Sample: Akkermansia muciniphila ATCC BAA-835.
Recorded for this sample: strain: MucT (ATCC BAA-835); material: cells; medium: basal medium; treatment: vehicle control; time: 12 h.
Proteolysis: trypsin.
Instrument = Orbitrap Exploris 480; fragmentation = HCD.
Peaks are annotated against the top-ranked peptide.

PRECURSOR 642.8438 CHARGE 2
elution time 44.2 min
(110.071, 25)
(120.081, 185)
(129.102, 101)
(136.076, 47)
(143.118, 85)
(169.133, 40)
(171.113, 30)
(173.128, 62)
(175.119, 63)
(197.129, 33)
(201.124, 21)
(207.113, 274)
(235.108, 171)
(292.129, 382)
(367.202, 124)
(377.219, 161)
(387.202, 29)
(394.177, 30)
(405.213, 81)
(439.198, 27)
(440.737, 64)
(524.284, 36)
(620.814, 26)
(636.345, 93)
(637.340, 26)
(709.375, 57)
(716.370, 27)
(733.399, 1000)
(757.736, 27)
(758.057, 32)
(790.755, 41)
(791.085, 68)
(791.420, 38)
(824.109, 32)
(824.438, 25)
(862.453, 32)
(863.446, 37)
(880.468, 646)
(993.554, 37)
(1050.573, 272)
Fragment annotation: y(1) (175.119); y(6) (636.345); y(7) (733.399); y(7) 2+ (367.202); y(8) (880.468); y(8) 2+ (440.737); y(9) (993.554); y(10) (1050.573); b(2) (235.108); b(3) (292.129); b(4) (405.213); y(7)-NH3 (716.370); y(8)-H2O (862.453); y(8)-NH3 (863.446); b(4)-H2O (387.202); a(2) (207.113); a(4) (377.219); internal-GI-CO (143.118); internal-GI (171.113); immonium F (120.081)
Best hit: SFGIFPGSGLFR (99%)
Modifications: none; Formula: C62H89N15O15; Calculated monoisotopic mass: 1283.6663 Da; Protein match: RNA helicase (Amuc_0808, B2UQA6); Taxon: Akkermansia muciniphila